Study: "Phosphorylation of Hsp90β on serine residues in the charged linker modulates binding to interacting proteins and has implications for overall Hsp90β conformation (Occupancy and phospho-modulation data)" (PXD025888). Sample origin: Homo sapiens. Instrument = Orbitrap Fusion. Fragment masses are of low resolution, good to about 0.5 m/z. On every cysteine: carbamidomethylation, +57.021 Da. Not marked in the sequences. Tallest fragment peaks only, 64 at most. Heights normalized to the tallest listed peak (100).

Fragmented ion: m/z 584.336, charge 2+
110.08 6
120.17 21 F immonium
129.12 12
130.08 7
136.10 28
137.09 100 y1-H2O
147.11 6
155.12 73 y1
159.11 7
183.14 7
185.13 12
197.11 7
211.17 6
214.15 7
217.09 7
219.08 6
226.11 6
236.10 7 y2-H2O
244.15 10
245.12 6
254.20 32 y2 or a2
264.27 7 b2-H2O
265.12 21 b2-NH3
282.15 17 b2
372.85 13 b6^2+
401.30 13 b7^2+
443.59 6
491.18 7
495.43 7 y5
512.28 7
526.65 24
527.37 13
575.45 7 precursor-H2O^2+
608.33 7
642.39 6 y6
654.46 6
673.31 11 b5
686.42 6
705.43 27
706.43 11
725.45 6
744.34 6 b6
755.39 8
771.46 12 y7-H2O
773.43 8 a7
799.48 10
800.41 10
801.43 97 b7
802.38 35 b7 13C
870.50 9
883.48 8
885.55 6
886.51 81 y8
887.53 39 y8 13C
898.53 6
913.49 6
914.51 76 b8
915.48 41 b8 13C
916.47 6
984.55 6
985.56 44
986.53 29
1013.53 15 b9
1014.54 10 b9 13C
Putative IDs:
* DR[Label:13C(6)15N(4)]PFFAGLVK[Label:13C(6)15N(2)] [99%]
Modifications: a heavy SILAC label on R2 and a heavy SILAC label on K10 | Elemental formula: C43[13C]12H84N8[15N]6O13 | Share of listed intensity explained: 65% | Source protein: Nucleoside diphosphate kinase A (NME1, P15531) | Protein positions: 57-66 | Organism: Homo sapiens | Neutral mass: 1166.657 Da